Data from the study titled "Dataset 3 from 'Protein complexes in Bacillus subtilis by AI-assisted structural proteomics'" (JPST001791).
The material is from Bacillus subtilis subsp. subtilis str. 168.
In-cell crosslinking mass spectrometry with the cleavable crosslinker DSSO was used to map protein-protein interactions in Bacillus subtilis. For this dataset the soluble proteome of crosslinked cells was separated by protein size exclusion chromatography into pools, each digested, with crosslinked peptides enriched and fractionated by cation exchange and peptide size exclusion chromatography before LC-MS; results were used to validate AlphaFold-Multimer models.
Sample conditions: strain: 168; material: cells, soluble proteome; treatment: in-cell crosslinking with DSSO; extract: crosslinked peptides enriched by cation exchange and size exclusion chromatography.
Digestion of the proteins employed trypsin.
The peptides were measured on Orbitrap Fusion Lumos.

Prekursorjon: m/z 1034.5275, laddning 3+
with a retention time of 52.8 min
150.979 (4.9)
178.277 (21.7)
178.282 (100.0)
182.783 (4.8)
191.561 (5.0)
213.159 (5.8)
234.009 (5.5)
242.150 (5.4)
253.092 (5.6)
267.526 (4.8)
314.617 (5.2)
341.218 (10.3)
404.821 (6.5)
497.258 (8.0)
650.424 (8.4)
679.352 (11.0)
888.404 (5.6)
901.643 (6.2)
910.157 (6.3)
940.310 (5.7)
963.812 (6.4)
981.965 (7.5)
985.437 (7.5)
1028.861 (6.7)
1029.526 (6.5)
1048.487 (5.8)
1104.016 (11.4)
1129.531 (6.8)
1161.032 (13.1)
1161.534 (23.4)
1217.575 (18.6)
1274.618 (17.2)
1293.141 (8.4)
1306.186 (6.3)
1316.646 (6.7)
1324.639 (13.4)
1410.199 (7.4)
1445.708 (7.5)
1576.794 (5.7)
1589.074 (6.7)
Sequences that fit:
  VLAGLTLLDTEQGNTGM(+15.99)PIIAEHVDGHQR (prob. 85%)
  VLAGLTLLDTEQGNTGM(+15.99)PIVAEHVEGHQR (prob. 5%)
More than one sequence is compatible with the scan.
Calculated monoisotopic mass: 3100.5611 Da; Explained intensity: 29%; Bonds covered: 7 of 28; Precursor neutral mass: 3100.561 Da; Order taken from the database: V1-L2, A3-G4, T6-L7, D9-I20, A21-D25, G26-R29
Identified fragments for the leading candidate:
b2: 213.159
LAG internal: 242.150
b4: 341.218
y4: 497.258
b7-18: 650.424
y27(3+): 963.812
precursor-17(3+): 1028.861
y9: 1048.487
y21(2+): 1161.032
y21(2+)+i: 1161.534
y22(2+): 1217.575
y24(2+): 1324.639